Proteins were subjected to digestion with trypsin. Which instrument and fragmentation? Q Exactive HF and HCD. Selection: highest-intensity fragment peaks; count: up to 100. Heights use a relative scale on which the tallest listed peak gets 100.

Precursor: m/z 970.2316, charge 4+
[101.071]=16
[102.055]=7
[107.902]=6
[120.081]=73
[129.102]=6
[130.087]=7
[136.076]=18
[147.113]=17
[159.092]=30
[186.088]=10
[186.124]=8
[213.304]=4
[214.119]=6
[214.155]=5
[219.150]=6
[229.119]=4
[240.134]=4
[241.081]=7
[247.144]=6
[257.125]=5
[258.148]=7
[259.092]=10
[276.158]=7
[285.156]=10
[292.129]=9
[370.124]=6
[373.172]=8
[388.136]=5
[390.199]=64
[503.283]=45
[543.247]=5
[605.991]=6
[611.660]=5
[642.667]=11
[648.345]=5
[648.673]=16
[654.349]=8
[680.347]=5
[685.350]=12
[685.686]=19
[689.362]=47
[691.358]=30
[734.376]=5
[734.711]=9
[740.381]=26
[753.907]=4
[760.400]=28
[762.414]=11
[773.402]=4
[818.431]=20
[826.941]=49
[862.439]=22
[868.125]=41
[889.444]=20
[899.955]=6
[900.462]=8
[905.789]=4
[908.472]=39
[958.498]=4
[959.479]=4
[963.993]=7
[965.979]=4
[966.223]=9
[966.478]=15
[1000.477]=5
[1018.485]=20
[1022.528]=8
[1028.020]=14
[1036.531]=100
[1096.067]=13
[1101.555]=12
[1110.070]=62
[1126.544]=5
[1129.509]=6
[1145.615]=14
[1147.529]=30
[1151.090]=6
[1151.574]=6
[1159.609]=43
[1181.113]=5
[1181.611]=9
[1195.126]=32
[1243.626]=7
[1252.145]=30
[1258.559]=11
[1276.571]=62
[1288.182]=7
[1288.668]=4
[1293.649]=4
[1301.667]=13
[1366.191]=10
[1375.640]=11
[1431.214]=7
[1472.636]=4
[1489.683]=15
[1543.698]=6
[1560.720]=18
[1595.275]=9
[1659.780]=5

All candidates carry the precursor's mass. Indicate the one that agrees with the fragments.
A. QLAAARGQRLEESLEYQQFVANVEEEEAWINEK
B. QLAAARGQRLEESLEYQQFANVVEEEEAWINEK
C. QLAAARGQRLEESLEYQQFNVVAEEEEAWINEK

Select A (QLAAARGQRLEESLEYQQFVANVEEEEAWINEK).

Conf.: 99%
Assigned peaks:
101.071	a1
102.055	imm. E
120.081	imm. F
129.102	y1-H2O
130.087	y1-NH3
136.076	imm. Y
147.113	y1
159.092	imm. W
186.088	int. GQ
186.124	int. NV-CO
214.119	int. NV
214.155	a2
219.150	int. FV-CO
229.119	int. VE
241.081	int. EE-H2O
247.144	int. FV
257.125	int. QQ
258.148	y2-H2O
259.092	int. EE
276.158	y2
285.156	int. VAN
292.129	int. YQ
370.124	int. EEE-H2O
373.172	y3-NH3
388.136	int. EEE
390.199	y3
503.283	y4
605.991	b16+++
648.673	b17+++
689.362	y5
691.358	b18+++
740.381	b19+++
753.907	b14-NH3++
760.400	y6
762.414	b14++
773.402	b20+++
818.431	b15-NH3++
826.941	b15++
868.125	b23+++
889.444	y7
899.955	b16-NH3++
900.462	b16-NH3++ 13C
908.472	b16++
963.993	b17-NH3++
965.979	p-NH3++++
966.223	p-NH3++++ 13C
966.478	p-NH3++++ 13C2
1000.477	y8-H2O
1018.485	y8
1028.020	b18-NH3++
1036.531	b18++
1101.555	b19-NH3++
1110.070	b19++
1129.509	y9-H2O
1147.529	y9
1151.090	b20-NH3++
1159.609	b20++
1195.126	b21++
1243.626	b22-NH3++
1252.145	b22++
1258.559	y10-H2O
1276.571	y10
1301.667	b23++
1366.191	b24++
1375.640	y11
1489.683	y12
1543.698	y13-NH3
1560.720	y13
1595.275	b28++
1659.780	y14